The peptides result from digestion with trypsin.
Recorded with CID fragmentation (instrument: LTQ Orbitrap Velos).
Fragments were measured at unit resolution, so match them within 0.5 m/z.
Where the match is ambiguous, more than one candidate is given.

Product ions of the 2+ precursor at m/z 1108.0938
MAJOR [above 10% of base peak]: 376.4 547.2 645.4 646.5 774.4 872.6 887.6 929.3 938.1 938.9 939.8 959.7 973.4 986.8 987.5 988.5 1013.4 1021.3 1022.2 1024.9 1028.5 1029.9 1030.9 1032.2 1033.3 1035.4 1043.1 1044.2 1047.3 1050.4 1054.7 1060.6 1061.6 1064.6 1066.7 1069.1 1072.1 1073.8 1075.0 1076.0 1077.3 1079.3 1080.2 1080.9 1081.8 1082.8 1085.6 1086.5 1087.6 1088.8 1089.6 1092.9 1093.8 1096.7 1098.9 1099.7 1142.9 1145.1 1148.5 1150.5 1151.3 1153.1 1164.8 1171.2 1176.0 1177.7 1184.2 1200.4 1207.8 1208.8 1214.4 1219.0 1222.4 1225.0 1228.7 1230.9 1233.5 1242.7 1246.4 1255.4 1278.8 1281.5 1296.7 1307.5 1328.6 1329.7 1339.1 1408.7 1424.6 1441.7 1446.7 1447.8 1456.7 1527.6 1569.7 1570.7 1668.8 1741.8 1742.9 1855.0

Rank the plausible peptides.
[+229.1629]-MLGNEIC[+125.0477]LC[+125.0477]IVGNK[+229.1629] (confidence 99%)

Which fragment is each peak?
376.4 [y_1]; 547.2 [y_3]; 645.4 [b_4]; 646.5 [y_4]; 774.4 [b_5]; 887.6 [b_6]; 987.5 [y_6]; 988.5 [y_6 M+1]; 1098.9 [precursor-H2O(2+)]; 1228.7 [b_8]; 1328.6 [y_8]; 1329.7 [y_8 M+1]; 1441.7 [y_9]; 1456.7 [b_9]; 1569.7 [b_10]; 1668.8 [b_11]; 1741.8 [y_12]; 1742.9 [y_12 M+1]; 1855.0 [y_13]